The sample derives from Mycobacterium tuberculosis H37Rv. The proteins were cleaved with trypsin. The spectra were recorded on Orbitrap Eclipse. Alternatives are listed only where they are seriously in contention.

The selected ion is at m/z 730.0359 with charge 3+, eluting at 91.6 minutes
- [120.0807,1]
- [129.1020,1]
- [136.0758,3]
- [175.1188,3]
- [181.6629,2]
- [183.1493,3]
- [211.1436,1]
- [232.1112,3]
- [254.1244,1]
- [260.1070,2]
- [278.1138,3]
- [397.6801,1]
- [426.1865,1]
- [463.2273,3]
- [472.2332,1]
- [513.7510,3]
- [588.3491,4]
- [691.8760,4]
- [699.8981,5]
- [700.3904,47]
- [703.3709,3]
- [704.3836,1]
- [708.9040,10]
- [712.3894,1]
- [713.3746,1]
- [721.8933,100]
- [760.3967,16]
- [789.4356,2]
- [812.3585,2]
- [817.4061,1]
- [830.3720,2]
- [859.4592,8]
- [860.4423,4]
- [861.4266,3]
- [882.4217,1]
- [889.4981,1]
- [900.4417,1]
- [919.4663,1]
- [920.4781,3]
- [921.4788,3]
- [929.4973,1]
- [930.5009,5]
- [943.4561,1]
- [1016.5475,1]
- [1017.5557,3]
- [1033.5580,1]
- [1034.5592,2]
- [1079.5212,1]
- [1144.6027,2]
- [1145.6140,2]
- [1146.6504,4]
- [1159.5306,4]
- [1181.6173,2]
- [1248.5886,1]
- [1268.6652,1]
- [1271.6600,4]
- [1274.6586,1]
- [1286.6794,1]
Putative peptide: C[+57.0215]VVGPDTTLTDVAVGDGASVVR
Confidence: 99%
Modifications: carbamidomethylation on C1
Formula: C91H154N26O34S
Precursor mass error: +0.8 ppm
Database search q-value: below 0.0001
Source protein: Bifunctional protein GlmU (glmU, P9WMN3)
Taxon: Mycobacterium tuberculosis
Residues the ladder does not order: C1-V2, V3-T8, G17-V21
Interpreted peaks: 175.1188 y1, 232.1112 a2, 260.1070 b2, 588.3491 y6, 703.3709 y7, 760.3967 y8, 812.3585 b8-18, 830.3720 b8, 859.4592 y9, 930.5009 y10, 943.4561 b9, 1144.6027 y12, 1145.6140 y12 M+1, 1159.5306 b11